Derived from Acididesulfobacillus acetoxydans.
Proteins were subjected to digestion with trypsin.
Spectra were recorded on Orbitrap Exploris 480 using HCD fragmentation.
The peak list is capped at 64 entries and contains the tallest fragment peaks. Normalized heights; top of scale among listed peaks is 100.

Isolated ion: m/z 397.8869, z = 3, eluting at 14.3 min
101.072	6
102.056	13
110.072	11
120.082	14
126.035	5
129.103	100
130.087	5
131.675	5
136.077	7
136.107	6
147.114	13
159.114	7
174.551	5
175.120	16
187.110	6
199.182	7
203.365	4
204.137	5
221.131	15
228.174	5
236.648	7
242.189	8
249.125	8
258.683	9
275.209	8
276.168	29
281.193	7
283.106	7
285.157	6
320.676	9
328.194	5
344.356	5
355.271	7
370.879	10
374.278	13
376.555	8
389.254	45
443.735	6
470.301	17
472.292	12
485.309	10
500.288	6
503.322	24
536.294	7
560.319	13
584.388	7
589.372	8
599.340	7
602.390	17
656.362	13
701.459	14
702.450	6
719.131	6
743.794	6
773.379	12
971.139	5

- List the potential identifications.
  {"KLLDEGM[+15.9949]LTR": "99%"}

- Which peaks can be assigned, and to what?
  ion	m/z
y3	389.254
y2	276.168
b4	470.301
y1	175.120
b6	656.362
immonium E	102.056
y7-CH4SO	773.379
y4-CH4SO	472.292
parent-CH4SO^3	376.555
b2	242.189
y4	536.294
b5	599.340
b3	355.271
Likely interfering peptide: IKTFVVEVKK [z=3] - y1 147.114, y2 275.209, y3 374.278, y4 503.322, b5 589.372, y5 602.390, y6 701.459